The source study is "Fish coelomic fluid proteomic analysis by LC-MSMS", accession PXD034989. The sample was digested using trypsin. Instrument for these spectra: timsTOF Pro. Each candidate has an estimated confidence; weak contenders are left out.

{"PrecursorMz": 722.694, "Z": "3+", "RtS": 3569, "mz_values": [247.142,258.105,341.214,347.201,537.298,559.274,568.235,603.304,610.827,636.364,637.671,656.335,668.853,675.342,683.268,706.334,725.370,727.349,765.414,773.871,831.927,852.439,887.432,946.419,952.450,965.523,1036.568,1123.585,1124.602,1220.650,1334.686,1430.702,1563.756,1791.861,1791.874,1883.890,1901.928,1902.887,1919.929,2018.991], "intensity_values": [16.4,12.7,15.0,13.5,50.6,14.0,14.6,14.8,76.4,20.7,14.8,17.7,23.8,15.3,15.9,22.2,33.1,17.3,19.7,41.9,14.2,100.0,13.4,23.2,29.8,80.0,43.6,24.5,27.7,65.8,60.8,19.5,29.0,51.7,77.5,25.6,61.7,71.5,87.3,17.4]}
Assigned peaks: y4 = 537.30, y5 +V = 636.36, y6 +E = 765.41, y7 +S = 852.44, y8 +L = 965.52, y9 +A = 1036.57, y10 +S = 1123.59, y11 +P = 1220.65, y11²⁺ = 610.83, y12 +N = 1334.69, y14 +DN = 1563.76, y15²⁺ +V = 831.93, y16 +E = 1791.87, y17 +Q = 1919.93, y18 +V = 2018.99, b2 +FV = 247.14, b5 +QEV = 603.30, b8 +DNN = 946.42, y13-H2O = 1430.70, y14-NH3²⁺ = 773.87, y16-H2O²⁺ = 887.43, y17-H2O = 1901.93, y17-NH3 = 1902.89, a3 = 347.20, internal QE = 258.11
Matches:
#1 FVQEVDNNPSALSEVDKFK | 99%
Elemental formula: C96H148N24O33; Monoisotopic mass: 2165.0641 Da; Bond coverage: 14 of 18; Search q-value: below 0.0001; Protein: Multiple inositol polyphosphate phosphatase 1 (LOC116055165, A0A8C9ZC02); Residues: 218-236; Precursor neutral mass: 2165.060 Da; Residues whose order the peaks leave open: D6-N7, D16-K19